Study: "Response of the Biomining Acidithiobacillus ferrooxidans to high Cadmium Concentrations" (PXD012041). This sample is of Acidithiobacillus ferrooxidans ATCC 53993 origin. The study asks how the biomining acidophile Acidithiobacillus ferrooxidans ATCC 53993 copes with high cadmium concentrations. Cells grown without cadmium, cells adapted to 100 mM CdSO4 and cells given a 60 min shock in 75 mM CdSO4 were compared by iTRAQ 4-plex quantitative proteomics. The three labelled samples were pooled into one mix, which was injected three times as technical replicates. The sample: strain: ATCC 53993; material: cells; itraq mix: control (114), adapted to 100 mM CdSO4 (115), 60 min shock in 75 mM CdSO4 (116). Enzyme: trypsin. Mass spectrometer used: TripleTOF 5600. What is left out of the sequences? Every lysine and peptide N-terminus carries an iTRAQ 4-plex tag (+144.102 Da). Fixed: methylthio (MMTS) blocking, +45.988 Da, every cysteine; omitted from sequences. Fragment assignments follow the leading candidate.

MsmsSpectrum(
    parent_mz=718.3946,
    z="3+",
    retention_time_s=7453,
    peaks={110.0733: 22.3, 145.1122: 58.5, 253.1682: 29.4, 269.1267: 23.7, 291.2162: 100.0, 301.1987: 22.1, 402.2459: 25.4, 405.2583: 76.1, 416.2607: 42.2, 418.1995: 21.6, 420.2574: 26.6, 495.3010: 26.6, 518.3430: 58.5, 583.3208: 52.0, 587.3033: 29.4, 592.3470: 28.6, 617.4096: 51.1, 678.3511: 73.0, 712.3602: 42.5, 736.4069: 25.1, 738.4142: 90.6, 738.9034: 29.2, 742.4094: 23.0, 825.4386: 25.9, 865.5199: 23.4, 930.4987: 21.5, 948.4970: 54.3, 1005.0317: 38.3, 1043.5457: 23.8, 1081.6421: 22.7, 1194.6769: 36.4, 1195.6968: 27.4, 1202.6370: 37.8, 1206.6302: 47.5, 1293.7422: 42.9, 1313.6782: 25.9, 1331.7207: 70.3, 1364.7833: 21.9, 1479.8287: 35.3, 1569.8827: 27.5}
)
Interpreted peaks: {"y(1)": 291.2162, "y(2)": 420.2574, "y(3)": 583.3208, "y(4)": 712.3602, "y(5)": 825.4386, "y(9)": 1206.6302, "y(11)^2": 738.4142, "y(15)^2": 948.4970, "b(3)": 416.2607, "b(5)": 678.3511, "y(2)-H2O": 402.2459, "b(7)-NH3": 930.4987}
Possible peptides:
- ISAFDIRPGNILEYEK (99%)
Chemical formula: C93[13C]6H157N23[15N]2O28; Precursor mass error: -7.1 ppm; Share of listed intensity explained: 39%; Cleavages seen: 9 of 15; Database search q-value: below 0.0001; Observed mass: 2152.162 Da; Residues the ladder does not order: S2-A3, F4-D5, I6-R7, P8-I11